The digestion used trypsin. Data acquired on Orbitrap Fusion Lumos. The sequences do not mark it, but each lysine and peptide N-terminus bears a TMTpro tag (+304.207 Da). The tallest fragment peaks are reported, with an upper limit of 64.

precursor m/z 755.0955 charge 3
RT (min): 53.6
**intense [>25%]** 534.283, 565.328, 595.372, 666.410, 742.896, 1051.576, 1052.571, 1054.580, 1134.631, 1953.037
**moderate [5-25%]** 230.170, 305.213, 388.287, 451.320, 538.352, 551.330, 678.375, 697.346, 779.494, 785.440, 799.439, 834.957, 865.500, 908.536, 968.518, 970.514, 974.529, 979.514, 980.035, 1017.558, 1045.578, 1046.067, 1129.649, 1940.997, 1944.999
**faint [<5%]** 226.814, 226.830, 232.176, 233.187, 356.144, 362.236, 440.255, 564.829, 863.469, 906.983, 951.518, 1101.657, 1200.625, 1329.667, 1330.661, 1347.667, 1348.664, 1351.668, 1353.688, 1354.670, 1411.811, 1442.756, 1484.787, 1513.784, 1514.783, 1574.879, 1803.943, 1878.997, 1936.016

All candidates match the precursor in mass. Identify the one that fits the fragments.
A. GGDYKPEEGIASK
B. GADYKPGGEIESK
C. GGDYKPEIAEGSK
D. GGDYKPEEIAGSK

D.

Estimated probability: 99%
Peaks accounted for:
ion	m/z
whole tag	305.213
int(PEE)	356.144
b1	362.236
y1	451.320
b3	534.283
y2	538.352
b5^2	565.328
y3	595.372
y4	666.410
b7^2	678.375
b4	697.346
b8^2	742.896
y5	779.494
b9^2	799.439
b10^2	834.957
b11^2	863.469
y10^2	865.500
b12^2	906.983
y6	908.536
y12^2	951.518
a5	1101.657
b5	1129.649
y8	1134.631
b8	1484.787